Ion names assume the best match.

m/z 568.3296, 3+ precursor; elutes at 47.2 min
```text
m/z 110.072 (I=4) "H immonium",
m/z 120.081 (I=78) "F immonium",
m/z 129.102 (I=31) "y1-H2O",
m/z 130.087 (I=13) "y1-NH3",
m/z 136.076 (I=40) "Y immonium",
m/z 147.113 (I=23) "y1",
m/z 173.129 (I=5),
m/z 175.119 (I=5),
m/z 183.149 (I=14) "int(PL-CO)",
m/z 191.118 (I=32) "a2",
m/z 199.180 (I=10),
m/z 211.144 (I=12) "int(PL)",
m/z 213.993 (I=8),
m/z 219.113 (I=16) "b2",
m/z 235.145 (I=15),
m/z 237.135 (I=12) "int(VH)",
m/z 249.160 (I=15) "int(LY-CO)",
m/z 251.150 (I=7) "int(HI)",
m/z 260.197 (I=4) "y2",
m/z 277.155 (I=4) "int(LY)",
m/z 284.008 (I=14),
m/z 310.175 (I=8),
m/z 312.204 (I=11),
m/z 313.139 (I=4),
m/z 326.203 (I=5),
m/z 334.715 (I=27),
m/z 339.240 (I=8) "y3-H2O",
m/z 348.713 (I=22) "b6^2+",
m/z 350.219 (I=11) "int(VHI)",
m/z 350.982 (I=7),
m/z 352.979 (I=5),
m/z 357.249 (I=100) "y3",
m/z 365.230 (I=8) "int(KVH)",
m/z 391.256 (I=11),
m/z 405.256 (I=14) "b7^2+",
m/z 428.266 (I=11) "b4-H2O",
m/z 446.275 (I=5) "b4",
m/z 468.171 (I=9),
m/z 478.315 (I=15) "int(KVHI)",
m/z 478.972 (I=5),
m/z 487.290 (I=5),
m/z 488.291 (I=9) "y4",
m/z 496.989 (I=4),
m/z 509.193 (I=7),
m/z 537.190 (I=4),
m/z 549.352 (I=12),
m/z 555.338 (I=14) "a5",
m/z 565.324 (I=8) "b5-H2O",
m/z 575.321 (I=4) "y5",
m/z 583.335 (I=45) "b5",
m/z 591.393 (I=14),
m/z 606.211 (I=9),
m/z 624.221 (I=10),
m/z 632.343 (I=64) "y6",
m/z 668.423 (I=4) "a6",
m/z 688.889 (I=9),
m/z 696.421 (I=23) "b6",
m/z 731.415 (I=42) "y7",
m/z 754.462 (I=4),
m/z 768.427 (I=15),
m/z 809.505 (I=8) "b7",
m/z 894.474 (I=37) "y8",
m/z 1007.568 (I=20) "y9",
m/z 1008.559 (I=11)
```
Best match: FAKVHILYVGSMPLK
Est. probability: 0.99
Close rivals: n/a
Calculated mass: 1701.9640 Da; Intensity explained: 75%; Bonds covered: 12 of 14; Protein: Exosome complex component CSL4 (EXOSC1, Q9Y3B2); Position in protein: 82-96; Protein's organism: Homo sapiens; Order not shown by the fragments: F1-A2, K3-V4

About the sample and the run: Species: Homo sapiens. Proteins were digested with trypsin. Fragmentation method: HCD.